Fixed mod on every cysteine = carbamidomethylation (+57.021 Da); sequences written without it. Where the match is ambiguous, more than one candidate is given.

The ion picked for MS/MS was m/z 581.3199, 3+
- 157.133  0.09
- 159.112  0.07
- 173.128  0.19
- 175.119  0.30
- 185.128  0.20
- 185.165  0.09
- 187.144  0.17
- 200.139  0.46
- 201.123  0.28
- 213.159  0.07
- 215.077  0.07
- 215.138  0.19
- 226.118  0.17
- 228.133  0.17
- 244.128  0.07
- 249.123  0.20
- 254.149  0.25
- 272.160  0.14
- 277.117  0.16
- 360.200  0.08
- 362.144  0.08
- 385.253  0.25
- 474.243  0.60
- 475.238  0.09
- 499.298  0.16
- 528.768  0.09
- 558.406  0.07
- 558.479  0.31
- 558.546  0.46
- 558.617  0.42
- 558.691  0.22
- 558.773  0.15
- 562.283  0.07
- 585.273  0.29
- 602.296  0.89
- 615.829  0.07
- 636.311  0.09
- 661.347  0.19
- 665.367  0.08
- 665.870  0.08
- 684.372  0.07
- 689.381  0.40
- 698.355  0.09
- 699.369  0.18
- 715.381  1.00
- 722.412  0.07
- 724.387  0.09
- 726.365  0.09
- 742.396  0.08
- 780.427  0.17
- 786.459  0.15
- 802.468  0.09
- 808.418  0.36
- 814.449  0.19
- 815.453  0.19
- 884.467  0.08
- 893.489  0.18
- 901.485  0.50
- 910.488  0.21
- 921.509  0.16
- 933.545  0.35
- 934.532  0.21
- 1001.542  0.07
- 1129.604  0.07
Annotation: 175.119 (y1); 360.200 (y3); 474.243 (y4); 602.296 (y5); 715.381 (y6); 814.449 (y7); 901.485 (y8); 1129.604 (y10); 185.128 (b2); 272.160 (b3); 742.396 (b7); 585.273 (y5-17); 698.355 (y6-17); 884.467 (y8-17); 254.149 (b3-18); 724.387 (b7-18); 910.488 (b9-18); 157.133 (a2); 815.453 (y7 M+1)
Best match: LASIVEQ(+0.98)VSVLQNQGR
How sure: 0.99
Mods: deamidation on Q7; Theoretical neutral mass: 1740.9370 Da; Explained intensity: 41%; Taxon: Homo sapiens; Stretches of unproven order: L1-A2, I4-E6, Q14-G15

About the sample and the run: The sample originates from Homo sapiens. Sample conditions: strain: NB4; material: cells; medium: RPMI-1640; method: label-free nanoLC-MS/MS, Q Exactive, Top10 HCD. Proteolysis was carried out with trypsin. Fragmentation | HCD.